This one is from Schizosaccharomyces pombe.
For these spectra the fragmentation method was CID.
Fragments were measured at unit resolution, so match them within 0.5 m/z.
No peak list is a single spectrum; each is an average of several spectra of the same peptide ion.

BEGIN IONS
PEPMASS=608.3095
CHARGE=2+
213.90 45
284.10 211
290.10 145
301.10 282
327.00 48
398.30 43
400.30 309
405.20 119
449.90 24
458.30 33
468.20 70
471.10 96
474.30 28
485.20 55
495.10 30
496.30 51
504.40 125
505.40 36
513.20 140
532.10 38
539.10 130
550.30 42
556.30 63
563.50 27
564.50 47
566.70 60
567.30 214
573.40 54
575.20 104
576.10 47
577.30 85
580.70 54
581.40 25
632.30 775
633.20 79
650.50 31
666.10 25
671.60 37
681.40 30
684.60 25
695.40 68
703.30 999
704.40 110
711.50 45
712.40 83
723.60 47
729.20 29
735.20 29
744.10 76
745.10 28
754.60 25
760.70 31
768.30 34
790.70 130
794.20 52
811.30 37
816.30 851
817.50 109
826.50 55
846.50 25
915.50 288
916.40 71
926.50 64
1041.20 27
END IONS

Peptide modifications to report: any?
No, none to report.

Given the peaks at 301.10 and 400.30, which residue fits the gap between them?
Delta = 99.20; match: valine (V) (residue mass 99.07).

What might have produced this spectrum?
WNVIAGAVDDR - almost certain, 99%

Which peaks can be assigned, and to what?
[(284.10, "b2-NH3"), (290.10, "y2"), (301.10, "b2"), (400.30, "b3"), (405.20, "y3"), (458.30, "y9^2"), (485.20, "a4"), (496.30, "b4-NH3"), (504.40, "y4"), (505.40, "y4 iso1"), (513.20, "b4"), (556.30, "a5"), (567.30, "b5-NH3"), (575.20, "y5"), (576.10, "y5 iso1"), (632.30, "y6"), (633.20, "y6 iso1"), (695.40, "b7-NH3"), (703.30, "y7"), (704.40, "y7 iso1"), (712.40, "b7"), (816.30, "y8"), (915.50, "y9"), (916.40, "y9 iso1"), (926.50, "b9")]

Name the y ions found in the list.
y2, y3, y4, y5, y6, y7, y8 and y9.

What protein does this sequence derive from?
Glutamate--cysteine ligase (gcs1, Q09768), residues 360 to 370.

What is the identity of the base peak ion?
m/z: 703.30 | Ion: y7 | Description: the last 7 residues (AGAVDDR), charge 1+